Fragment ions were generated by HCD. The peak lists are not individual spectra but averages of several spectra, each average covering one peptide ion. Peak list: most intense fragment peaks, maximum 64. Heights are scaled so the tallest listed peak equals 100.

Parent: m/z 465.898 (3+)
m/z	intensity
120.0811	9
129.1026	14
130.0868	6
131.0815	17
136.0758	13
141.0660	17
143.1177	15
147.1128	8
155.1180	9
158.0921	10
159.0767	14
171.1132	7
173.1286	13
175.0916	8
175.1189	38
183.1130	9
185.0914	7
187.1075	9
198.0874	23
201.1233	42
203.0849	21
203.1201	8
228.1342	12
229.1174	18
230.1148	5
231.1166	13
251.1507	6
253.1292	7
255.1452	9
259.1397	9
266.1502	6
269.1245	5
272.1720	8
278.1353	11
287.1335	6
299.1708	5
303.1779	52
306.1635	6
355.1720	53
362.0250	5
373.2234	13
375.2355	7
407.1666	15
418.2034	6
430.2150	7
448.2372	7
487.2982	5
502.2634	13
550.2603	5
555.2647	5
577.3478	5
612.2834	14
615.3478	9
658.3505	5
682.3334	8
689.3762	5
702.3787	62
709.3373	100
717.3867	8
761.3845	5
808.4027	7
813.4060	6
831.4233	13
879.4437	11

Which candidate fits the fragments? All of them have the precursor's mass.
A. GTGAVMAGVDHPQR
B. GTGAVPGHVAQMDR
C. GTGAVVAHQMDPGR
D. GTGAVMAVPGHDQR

D. Matched b and y fragment ions: 7 for A, 4 for B, 4 for C and 12 for D.

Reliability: 0.99
Fragment ions: 175.1189 [y1]; 303.1779 [y2]; 418.2034 [y3]; 555.2647 [y4]; 278.1353 [y4^2]; 612.2834 [y5]; 709.3373 [y6]; 355.1720 [y6^2]; 808.4027 [y7]; 879.4437 [y8]; 159.0767 [b2]; 287.1335 [b4]; 158.0921 [y1-17]; 141.0660 [b2-18]; 198.0874 [b3-18]; 269.1245 [b4-18]; 131.0815 [a2]; 259.1397 [a4]; 143.1177 [internal AV-28]; 171.1132 [internal AV]; 175.0916 [internal MA-28]; 203.0849 [internal MA]; 203.1201 [internal VM-28]; 228.1342 [internal GAV]; 230.1148 [internal TGA]; 231.1166 [internal VM]; 407.1666 [internal PGHD]